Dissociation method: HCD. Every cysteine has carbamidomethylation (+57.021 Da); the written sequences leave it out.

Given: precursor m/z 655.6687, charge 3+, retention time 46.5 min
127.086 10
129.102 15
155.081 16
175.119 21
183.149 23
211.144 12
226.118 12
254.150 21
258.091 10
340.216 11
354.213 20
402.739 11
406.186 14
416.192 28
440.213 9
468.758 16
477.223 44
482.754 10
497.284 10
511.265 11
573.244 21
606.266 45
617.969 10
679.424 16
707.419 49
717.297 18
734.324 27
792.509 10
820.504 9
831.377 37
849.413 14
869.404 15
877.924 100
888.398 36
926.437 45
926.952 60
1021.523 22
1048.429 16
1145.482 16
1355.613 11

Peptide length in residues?
It has 18 residues.

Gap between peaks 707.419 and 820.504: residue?
A residue mass of 113.084, that of leucine or isoleucine (L/I), matches the observed gap of 113.085.

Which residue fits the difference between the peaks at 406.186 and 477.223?
The peaks are 71.037 apart, matching alanine (A) with residue mass 71.037.

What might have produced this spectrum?
LPGSVRPLPCGPQEAACR
Confidence: 99%

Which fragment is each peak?
175.119: y1, 406.186: y3, 477.223: y4, 606.266: y5, 734.324: y6, 831.377: y7, 416.192: y7²⁺, 888.398: y8, 1048.429: y9, 1145.482: y10, 573.244: y10²⁺, 1355.613: y12, 849.413: y15²⁺, 877.924: y16²⁺, 617.969: y17³⁺, 211.144: b2, 707.419: b7, 354.213: b7²⁺, 820.504: b8, 717.297: y6-NH3, 869.404: y16-NH3²⁺, 183.149: a2, 679.424: a7, 792.509: a8, 127.086: int. PG-CO, 155.081: int. PG, 226.118: int. PQ, 258.091: int. PC, 497.284: int. PGSVR